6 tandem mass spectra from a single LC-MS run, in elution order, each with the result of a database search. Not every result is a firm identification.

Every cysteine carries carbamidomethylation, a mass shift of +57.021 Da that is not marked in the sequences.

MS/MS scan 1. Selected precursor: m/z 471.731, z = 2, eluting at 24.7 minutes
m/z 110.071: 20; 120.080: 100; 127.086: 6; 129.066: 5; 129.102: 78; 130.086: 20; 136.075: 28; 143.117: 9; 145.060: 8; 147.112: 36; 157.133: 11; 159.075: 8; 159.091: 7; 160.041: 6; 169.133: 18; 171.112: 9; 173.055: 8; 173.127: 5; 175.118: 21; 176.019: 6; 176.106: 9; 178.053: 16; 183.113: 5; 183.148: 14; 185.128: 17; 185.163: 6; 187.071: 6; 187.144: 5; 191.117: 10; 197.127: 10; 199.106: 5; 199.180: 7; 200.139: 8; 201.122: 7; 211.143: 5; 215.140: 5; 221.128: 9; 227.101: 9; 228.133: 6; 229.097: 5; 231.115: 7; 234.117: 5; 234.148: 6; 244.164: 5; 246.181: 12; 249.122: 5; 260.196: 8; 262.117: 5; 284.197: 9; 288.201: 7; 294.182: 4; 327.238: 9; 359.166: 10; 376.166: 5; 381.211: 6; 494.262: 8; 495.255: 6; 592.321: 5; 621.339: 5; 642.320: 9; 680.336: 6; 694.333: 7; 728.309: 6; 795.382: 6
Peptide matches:
* FTAEEAFK, probability 98%
Modified residues: none; Elemental formula: C44H63N9O14; Residues the ladder does not order: A3-E4, E5-A6
Assignments: imm. F = 120.08, y1-18 = 129.10, y1-17 = 130.09, y1 = 147.11, a2 = 221.13, b2-18 = 231.12, b2 = 249.12, y2 = 294.18, y4 = 494.26, y6 = 694.33, y7 = 795.38

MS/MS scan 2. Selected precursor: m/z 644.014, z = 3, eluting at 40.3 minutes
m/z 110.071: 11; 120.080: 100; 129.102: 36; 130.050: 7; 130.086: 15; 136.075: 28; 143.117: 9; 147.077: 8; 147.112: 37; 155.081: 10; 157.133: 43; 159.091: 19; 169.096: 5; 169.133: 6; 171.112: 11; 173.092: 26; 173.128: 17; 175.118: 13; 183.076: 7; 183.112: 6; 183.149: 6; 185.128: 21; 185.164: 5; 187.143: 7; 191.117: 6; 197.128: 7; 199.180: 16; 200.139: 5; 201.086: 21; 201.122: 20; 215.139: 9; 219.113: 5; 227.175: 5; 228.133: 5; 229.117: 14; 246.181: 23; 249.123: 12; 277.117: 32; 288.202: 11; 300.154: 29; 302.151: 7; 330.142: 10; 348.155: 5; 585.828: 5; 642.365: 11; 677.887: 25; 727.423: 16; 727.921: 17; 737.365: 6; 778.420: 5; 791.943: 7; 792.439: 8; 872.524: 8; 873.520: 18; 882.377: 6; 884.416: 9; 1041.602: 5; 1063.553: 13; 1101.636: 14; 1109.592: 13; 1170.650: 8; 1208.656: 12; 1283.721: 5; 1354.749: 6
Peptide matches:
* EAFEVALENVRPTVEVK, probability 99%
Modified residues: none; Elemental formula: C86H140N22O28; Residues the ladder does not order: E1-A2, N9-V14
Assignments: imm. F = 120.08, y1-18 = 129.10, y1-17 = 130.09, y1 = 147.11, a2 = 173.09, b2-18 = 183.08, b2 = 201.09, y2 = 246.18, int(EVA) = 300.15, b3-18 = 330.14, b3 = 348.16, y10^2+ = 585.83, y11^2+ = 642.37, y12^2+ = 677.89, y13^2+ = 727.42, y13^2+ 13C = 727.92, b14^2+ = 778.42, y14^2+ = 791.94, y14^2+ 13C = 792.44, y9 = 1041.60, y10 = 1170.65, y11 = 1283.72, y12 = 1354.75

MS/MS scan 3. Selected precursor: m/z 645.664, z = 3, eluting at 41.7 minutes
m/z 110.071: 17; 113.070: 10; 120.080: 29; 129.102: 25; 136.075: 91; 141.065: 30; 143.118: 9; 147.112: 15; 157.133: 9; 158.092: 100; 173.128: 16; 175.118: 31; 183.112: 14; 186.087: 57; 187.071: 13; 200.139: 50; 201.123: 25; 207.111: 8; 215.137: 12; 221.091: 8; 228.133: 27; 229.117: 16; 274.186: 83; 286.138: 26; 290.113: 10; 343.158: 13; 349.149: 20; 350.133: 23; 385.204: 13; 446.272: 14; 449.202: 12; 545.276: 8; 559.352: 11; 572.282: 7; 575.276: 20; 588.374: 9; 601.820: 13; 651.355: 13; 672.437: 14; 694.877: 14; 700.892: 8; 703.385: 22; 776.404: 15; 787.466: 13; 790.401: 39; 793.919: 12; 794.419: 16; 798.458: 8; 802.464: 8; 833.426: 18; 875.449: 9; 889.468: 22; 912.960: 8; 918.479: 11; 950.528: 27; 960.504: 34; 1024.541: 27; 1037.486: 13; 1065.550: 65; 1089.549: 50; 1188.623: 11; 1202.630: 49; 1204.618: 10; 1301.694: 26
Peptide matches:
* NAYGEVVIEAVSKGEDVR, probability 99%
Modified residues: none; Elemental formula: C83H135N23O30; Residues the ladder does not order: N1-A2, G4-E5, S12-K13, G14-D16
Assignments: imm. Y = 136.08, a2 = 158.09, y1 = 175.12, b2 = 186.09, int(GE) = 187.07, int(EV-28) = 201.12, int(YG) = 221.09, int(EV) = 229.12, y2 = 274.19, int(GEV) = 286.14, b3 = 349.15, int(YGE) = 350.13, int(GEVV) = 385.20, int(YGEV) = 449.20, y10^2+ = 545.28, y5 = 575.28, y11^2+ = 601.82, y12^2+ = 651.36, y13^2+ = 700.89, y7 = 790.40, y15^2+ = 793.92, y15^2+ 13C = 794.42, y16^2+ = 875.45, y8 = 889.47, y9 = 960.50, y10 = 1089.55, y11 = 1202.63, y12 = 1301.69

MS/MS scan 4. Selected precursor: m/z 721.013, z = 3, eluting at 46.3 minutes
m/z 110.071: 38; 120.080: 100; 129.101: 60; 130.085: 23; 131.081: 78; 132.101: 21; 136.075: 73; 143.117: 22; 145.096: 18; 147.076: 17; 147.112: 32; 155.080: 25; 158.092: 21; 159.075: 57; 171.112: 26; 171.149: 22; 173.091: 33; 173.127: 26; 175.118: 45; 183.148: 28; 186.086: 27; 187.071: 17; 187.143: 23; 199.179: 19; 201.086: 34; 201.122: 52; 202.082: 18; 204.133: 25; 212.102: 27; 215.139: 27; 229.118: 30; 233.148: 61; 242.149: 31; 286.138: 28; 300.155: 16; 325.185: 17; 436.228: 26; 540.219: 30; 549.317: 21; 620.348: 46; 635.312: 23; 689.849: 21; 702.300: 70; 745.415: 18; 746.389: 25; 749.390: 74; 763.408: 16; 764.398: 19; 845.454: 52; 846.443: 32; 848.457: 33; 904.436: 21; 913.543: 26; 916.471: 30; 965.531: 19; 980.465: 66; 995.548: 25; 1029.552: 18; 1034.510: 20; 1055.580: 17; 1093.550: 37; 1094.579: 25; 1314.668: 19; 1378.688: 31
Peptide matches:
* MMRPGEPPTEDAVEALFNR isolated at M+1, probability 90%
Modified residues: none; Elemental formula: C92H146N26O30S2; Residues the ladder does not order: M1-E6, P7-A12, F17-N18
Assignments: imm. F = 120.08, y1-17 = 158.09, y1 = 175.12, int(DAV) = 286.14, int(AVE) = 300.16, y3 = 436.23, y4 = 549.32, y5 = 620.35, b6 = 702.30, y6 = 749.39, y7 = 848.46

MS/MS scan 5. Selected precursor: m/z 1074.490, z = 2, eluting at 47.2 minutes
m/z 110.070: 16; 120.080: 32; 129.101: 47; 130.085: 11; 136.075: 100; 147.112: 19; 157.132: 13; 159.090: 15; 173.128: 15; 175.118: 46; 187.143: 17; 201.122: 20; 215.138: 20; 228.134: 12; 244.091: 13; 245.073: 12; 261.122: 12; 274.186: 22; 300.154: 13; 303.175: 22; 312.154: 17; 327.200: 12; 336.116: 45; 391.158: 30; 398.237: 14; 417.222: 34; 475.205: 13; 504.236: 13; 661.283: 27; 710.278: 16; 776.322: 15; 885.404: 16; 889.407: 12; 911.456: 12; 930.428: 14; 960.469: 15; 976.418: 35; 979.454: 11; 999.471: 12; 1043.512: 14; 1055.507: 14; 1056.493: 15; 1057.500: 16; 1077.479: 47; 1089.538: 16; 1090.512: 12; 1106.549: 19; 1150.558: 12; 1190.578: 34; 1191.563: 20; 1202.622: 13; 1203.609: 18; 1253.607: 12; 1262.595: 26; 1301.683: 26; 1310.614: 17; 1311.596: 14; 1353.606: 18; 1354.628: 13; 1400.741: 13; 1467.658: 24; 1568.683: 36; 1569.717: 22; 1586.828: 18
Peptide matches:
* YDGMITNYLTSLDEN[Deamidated]NQR, probability 75%
* YDGMITNYLTSLDENN[Deamidated]QR, probability 15%
These differ only in where the modification sits.
Assignments (top candidate): imm. Y = 136.08, y1 = 175.12, y2 = 303.18, b3 = 336.12, y3 = 417.22, y5 = 661.28, y6 = 776.32, y7 = 889.41, y8 = 976.42, y9 = 1077.48, y10 = 1190.58, y11 = 1353.61, b12-18 = 1354.63, y12 = 1467.66, y13 = 1568.68

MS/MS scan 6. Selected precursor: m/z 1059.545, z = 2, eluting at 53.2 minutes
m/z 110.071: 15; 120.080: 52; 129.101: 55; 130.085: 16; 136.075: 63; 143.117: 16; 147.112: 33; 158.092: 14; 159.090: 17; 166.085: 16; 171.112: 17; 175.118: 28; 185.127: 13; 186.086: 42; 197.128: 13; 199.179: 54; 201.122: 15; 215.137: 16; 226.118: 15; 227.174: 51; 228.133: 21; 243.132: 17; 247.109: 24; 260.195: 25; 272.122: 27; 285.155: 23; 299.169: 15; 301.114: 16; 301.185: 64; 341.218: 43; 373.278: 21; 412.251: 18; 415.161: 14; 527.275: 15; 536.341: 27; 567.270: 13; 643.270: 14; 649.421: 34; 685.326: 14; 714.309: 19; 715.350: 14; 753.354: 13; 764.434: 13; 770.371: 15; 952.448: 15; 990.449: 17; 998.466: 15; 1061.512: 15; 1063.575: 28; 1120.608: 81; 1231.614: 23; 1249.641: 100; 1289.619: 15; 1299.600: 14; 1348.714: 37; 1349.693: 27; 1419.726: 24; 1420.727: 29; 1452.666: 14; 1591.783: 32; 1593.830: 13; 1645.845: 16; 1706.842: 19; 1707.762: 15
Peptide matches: not identified

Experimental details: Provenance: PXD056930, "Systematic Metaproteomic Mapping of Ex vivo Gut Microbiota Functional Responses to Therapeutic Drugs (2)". The study tests how 312 therapeutic compounds affect the metaproteomes of six ex vivo cultured human gut microbiota, looking at functional redundancy and antimicrobial resistance proteins. This deposit holds two label-free runs from the drug-screen plates. Experimental condition: organism: human gut metagenome; material: feces (ex vivo cultured gut microbiota). Proteolysis: trypsin. The instrument was Orbitrap Exploris 480, and the fragmentation method was HCD.